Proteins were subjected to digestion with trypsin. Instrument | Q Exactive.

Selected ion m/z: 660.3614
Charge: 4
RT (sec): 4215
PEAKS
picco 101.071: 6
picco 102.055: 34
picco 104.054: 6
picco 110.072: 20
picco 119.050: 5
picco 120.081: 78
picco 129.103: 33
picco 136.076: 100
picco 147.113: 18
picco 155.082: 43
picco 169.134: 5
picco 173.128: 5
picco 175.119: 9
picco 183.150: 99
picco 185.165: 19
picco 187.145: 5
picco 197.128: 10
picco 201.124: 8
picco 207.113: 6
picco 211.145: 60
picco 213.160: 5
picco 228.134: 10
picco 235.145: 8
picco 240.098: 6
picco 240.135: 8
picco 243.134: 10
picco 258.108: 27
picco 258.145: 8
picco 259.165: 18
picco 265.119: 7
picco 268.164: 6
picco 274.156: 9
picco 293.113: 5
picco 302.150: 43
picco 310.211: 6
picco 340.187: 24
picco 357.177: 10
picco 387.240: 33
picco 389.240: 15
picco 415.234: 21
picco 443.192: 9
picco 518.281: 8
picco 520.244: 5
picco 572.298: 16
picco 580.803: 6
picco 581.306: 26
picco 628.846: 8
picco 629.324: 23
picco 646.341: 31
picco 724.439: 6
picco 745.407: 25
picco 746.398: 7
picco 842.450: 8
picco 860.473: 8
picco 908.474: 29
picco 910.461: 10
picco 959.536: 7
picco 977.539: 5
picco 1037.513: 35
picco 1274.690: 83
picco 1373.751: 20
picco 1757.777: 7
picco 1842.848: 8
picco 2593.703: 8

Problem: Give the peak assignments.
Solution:
m/z 147.113: y1
m/z 389.240: y3
m/z 518.281: y4
m/z 646.341: y5
m/z 745.407: y6
m/z 908.474: y7
m/z 1037.513: y8
m/z 842.450: y23 3+
m/z 211.145: b2
m/z 268.164: b3
m/z 415.234: b4
m/z 724.439: b7
m/z 129.103: y1-H2O
m/z 258.145: y2-H2O
m/z 1274.690: b13-H2O
m/z 1373.751: b14-H2O
m/z 183.150: a2
m/z 387.240: a4
m/z 155.082: internal PG
m/z 169.134: internal VP-CO
m/z 185.165: internal IV-CO
m/z 197.128: internal VP
m/z 213.160: internal IV
m/z 228.134: internal VQ
m/z 240.098: internal QE-H2O
m/z 243.134: internal IE
m/z 258.108: internal QE
m/z 265.119: internal EY-CO
m/z 293.113: internal EY
m/z 302.150: internal PGF
m/z 310.211: internal PIV
m/z 340.187: internal PIE
m/z 357.177: internal VQE
m/z 520.244: internal EYVQ
m/z 101.071: imm. Q
m/z 102.055: imm. E
m/z 110.072: imm. H
m/z 120.081: imm. F
m/z 136.076: imm. Y

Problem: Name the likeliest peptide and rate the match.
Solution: IPGFPIVLHGSSSVPIEYVQEIEK
Confidence: 0.99
Runners-up: none close